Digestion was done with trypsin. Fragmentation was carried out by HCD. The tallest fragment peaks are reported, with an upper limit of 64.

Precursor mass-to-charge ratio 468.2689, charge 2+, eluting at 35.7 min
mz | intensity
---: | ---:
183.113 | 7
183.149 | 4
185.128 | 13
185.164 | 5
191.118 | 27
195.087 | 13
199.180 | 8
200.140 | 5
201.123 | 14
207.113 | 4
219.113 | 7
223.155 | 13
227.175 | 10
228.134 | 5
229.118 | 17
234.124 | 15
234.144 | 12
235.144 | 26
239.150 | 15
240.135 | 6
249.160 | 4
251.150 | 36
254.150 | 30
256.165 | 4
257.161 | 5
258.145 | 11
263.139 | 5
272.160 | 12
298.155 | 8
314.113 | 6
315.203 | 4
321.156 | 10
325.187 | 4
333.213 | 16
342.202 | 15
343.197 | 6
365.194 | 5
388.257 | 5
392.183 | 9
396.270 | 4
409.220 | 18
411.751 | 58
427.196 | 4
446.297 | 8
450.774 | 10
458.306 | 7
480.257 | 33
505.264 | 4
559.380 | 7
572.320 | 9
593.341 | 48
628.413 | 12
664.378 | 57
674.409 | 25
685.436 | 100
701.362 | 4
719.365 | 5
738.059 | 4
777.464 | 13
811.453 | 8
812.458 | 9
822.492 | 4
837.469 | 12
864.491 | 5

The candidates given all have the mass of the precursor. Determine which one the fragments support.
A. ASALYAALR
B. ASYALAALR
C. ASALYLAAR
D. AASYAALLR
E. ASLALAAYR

E: ASLALAAYR. Number of matched b and y ions: 4 for A, 2 for B, 4 for C, 1 for D and 8 for E.

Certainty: 0.99
Matched peaks: b3-H2O+ (254.150), internal-ALA (256.165), b3+ (272.160), a4+ (315.203), y2-NH3+ (321.156), b4-H2O+ (325.187), b4+ (343.197), y3+ (409.220), y4+ (480.257), y5+ (593.341), y6+ (664.378), y7+ (777.464), y8+ (864.491)
Probably mixed in: VYDIIVSK/2 at m/z 468.77, with y2+ (234.144), b2+ (263.139), y3+ (333.213), y4+ (446.297), y5+ (559.380), y6+ (674.409), y7+ (837.469)